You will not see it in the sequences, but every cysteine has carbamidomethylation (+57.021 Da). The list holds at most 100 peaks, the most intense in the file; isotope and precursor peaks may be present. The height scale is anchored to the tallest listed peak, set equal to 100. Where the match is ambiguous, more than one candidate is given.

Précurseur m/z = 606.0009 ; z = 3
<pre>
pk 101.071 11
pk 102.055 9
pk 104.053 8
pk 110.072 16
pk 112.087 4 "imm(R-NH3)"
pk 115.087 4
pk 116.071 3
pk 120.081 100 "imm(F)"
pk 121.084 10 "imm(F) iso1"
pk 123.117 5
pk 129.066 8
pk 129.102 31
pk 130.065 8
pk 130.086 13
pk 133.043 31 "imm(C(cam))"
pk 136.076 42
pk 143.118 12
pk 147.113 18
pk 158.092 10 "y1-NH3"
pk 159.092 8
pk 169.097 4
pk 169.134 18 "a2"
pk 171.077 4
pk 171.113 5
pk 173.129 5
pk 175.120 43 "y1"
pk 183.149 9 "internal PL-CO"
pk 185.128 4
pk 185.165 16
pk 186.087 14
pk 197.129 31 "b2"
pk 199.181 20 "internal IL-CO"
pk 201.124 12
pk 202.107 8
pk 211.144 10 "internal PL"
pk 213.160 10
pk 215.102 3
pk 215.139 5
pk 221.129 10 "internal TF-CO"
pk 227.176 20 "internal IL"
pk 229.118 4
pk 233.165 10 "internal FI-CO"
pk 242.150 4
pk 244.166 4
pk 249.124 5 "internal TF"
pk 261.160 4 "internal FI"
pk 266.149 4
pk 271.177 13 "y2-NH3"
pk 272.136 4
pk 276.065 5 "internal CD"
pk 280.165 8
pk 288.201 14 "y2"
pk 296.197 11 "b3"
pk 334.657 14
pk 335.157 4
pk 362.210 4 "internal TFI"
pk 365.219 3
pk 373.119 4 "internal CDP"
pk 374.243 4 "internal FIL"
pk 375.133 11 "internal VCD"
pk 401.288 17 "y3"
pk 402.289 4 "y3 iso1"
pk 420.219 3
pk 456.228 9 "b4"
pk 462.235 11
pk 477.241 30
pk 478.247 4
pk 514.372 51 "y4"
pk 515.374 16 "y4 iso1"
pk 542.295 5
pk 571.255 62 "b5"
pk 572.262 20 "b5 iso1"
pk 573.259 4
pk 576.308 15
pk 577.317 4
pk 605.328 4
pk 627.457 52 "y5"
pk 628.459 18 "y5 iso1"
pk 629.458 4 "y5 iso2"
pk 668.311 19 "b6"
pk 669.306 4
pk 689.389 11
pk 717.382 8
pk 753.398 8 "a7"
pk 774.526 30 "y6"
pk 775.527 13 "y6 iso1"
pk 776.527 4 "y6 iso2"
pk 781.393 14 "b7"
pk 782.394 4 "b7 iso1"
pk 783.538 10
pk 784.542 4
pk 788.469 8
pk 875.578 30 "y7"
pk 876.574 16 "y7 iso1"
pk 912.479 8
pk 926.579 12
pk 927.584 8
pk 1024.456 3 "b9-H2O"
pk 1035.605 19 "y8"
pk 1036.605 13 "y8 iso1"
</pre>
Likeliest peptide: PVVCDPLCTFILLLR (near certain, 99%)
Theoretical neutral mass: 1814.9787 Da
Error: +1.2 ppm
Cleavages seen: 13 of 14
Source protein: GLIPR1-like protein 2 (GLIPR1L2, Q4G1C9)
Species: Homo sapiens
Neutral mass: 1814.981 Da
Order not shown by the fragments: P1-V2

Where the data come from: Source organism: Homo sapiens. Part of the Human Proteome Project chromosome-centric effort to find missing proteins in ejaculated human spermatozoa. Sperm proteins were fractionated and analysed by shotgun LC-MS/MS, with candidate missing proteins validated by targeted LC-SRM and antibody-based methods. Sample conditions: material: ejaculated spermatozoa. Proteins were subjected to digestion with trypsin. Fragmentation: HCD.